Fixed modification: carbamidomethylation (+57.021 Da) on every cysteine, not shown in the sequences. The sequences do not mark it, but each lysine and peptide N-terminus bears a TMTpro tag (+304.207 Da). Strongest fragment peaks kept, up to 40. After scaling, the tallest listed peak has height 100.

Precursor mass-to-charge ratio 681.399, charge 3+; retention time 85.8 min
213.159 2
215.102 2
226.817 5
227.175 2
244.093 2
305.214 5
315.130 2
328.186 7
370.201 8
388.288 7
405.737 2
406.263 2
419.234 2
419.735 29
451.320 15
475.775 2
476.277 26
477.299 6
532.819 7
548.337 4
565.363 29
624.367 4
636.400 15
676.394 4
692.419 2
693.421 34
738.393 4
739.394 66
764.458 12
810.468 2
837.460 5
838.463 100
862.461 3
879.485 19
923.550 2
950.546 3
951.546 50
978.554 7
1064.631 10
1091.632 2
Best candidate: TAFDVILVDAGANK [0.99]
Modified residues: only the fixed ones
Chemical formula: C80[13C]14H154N18[15N]4O27
Calculated mass: 2041.1705 Da
Share of listed intensity explained: 80%
Bond coverage: 13 of 13
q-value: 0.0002
Protein match: Large ribosomal subunit protein bL12 (rplL, Q6MJ06)
Protein positions: 54-67
Taxon: Bdellovibrio bacteriovorus
Precursor neutral mass: 2041.175 Da
Residues the ladder does not order: none
Labelled peaks: 213.159 VI internal, 215.102 DV internal, 227.175 IL internal, 244.093 DAG internal, 305.214 tag ion, 315.130 DAGA internal, 328.186 DVI internal, 406.263 b1, 451.320 y1, 477.299 b2, 548.337 y2-NH3, 565.363 y2, 624.367 b3, 636.400 y3, 676.394 y4-NH3, 693.421 y4, 739.394 b4, 764.458 y5, 810.468 a5, 838.463 b5, 862.461 y6-NH3, 879.485 y6, 923.550 a6, 951.546 b6, 978.554 y7, 1064.631 b7, 1091.632 y8

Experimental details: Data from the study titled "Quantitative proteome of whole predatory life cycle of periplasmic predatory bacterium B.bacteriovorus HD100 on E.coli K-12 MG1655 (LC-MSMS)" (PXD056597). Species sampled: Bdellovibrio bacteriovorus HD100. Recorded for this sample: strain: HD100 and K-12 MG1655; material: cell pellet; genotype: wild type; medium: Ca/HEPES buffer. Protease: trypsin. Instrument = Orbitrap Fusion Lumos.